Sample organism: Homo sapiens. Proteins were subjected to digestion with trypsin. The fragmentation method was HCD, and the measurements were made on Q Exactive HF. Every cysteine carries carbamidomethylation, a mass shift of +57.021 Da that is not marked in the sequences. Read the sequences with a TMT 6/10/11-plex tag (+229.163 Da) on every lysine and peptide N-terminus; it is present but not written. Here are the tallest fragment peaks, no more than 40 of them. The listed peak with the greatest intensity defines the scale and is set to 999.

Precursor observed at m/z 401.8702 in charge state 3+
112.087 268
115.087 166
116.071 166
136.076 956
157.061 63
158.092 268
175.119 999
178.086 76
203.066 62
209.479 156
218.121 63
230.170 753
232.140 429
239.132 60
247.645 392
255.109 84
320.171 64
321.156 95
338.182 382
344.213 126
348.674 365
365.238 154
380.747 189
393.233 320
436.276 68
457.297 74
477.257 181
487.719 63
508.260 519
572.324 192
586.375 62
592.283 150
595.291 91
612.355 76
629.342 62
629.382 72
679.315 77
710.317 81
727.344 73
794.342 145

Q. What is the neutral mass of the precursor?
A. Taking the proton mass 1.00728 off the m/z and then multiplying by 3 gives 1202.589 Da.

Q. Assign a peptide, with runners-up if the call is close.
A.
#1 YDSDRYR [99%]

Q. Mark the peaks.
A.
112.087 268 R-17 immonium
115.087 166 unassigned
116.071 166 unassigned
136.076 956 Y immonium
157.061 63 unassigned
158.092 268 y1-17
175.119 999 y1
178.086 76 unassigned
203.066 62 int(DS)
209.479 156 unassigned
218.121 63 unassigned
230.170 753 tag ion
232.140 429 unassigned
239.132 60 y3-17(2+)
247.645 392 y3(2+)
255.109 84 unassigned
320.171 64 y2-18
321.156 95 y2-17
338.182 382 y2
344.213 126 unassigned
348.674 365 y5(2+)
365.238 154 a1
380.747 189 unassigned
393.233 320 b1
436.276 68 unassigned
457.297 74 unassigned
477.257 181 y3-17
487.719 63 unassigned
508.260 519 b2
572.324 192 unassigned
586.375 62 unassigned
592.283 150 y4-17
595.291 91 b3
612.355 76 unassigned
629.342 62 unassigned
629.382 72 unassigned
679.315 77 y5-17
710.317 81 b4
727.344 73 unassigned
794.342 145 y6-17

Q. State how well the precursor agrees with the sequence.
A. Calc. m/z 401.8700, error +0.4 ppm.

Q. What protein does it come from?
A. Eukaryotic translation initiation factor 4B (EIF4B, P23588), residues 228 to 234.